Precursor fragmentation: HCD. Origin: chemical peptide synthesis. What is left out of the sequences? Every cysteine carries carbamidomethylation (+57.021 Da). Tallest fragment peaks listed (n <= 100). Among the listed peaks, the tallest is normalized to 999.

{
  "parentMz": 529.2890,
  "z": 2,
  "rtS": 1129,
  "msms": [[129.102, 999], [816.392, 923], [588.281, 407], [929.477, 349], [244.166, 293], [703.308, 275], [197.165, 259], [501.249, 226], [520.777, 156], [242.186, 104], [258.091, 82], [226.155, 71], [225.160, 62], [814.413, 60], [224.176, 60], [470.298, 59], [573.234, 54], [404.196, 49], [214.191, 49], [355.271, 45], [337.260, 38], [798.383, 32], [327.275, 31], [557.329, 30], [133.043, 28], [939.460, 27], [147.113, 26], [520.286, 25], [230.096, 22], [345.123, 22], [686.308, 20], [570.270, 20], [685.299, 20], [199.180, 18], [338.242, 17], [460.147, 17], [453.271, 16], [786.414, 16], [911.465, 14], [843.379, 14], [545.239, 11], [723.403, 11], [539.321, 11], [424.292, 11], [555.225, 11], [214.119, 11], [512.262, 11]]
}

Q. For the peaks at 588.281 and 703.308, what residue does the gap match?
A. Delta = 115.027; match: aspartate (D) (residue mass 115.027).

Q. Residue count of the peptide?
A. The peptide has 9 residues.

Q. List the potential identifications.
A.
  KILDSPCPK (confidence 0.99)

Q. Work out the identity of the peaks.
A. 129.102 [y1-H2O], 816.392 [y7], 588.281 [y5], 929.477 [y8], 244.166 [y2], 703.308 [y6], 501.249 [y4], 520.777 [prec-NH3++], 242.186 [b2], 258.091 [internal-PC], 226.155 [y2-H2O], 225.160 [b2-NH3], 814.413 [b7], 224.176 [b2-H2O], 470.298 [b4], 404.196 [y3], 214.191 [a2], 355.271 [b3], 337.260 [b3-H2O], 798.383 [y7-H2O], 327.275 [a3], 557.329 [b5], 133.043 [C(cam) immonium], 147.113 [y1], 520.286 [prec-H2O++], 230.096 [internal-PC-CO], 345.123 [internal-SPC], 570.270 [y5-H2O], 685.299 [y6-H2O], 338.242 [b3-NH3], 460.147 [internal-DSPC], 453.271 [b4-NH3], 786.414 [a7], 911.465 [b8], 539.321 [b5-H2O]

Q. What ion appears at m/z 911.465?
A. The ion at m/z 911.465 is b8, corresponding to the first 8 residues (KILDSPCP), charge 1+.

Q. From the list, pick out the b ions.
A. b2, b3, b4, b5, b7 and b8.

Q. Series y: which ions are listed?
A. y1, y2, y3, y4, y5, y6, y7 and y8.

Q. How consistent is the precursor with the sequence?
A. That is an error of -0.3 ppm, since the calculated m/z is 529.2892.